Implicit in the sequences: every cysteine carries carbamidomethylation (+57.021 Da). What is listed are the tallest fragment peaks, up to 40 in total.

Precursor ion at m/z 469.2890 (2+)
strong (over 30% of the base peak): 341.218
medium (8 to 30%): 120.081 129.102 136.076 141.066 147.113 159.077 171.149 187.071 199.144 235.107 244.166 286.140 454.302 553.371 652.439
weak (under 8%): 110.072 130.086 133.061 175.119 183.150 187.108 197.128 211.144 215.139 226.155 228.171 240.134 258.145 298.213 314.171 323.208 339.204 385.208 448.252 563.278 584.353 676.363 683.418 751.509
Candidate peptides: {"ADVVVLPPK": "very high, 99%"}
PTMs: none
Formula: C44H76N10O12
Cleavages seen: 7 of 8
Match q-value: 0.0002
Protein match: Suppressor protein STM1 (STM1, P39015)
Residues: 15-23
Observed mass: 936.563 Da
Cleavage: one end was not made by the enzyme
Order taken from the database: A1-D2
Peak identities:
341.22 y3
244.17 y2
286.14 b3
652.44 y6
187.07 b2
171.15 int(VV-CO)
129.10 y1-H2O
199.14 int(VV)
454.30 y4
553.37 y5
147.11 y1
159.08 a2
385.21 b4
226.16 y2-H2O
323.21 y3-H2O
258.15 a3
183.15 int(LP-CO)
211.14 int(LP)
130.09 y1-NH3
298.21 int(VVV)
751.51 y7
314.17 int(DVV)

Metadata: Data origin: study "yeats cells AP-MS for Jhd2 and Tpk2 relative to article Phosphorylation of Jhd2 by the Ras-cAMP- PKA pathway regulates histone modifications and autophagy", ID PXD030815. Organism of origin: Saccharomyces cerevisiae. The sample: material: affinity-purified protein complexes from cell lysate; medium: YPD rich medium; time: grown to OD600 1.0; extract: anti-FLAG or IgG bead affinity purification, on-bead trypsin digest. Enzyme: trypsin. The mass spectrometer used was Q Exactive HF, with HCD as the fragmentation method.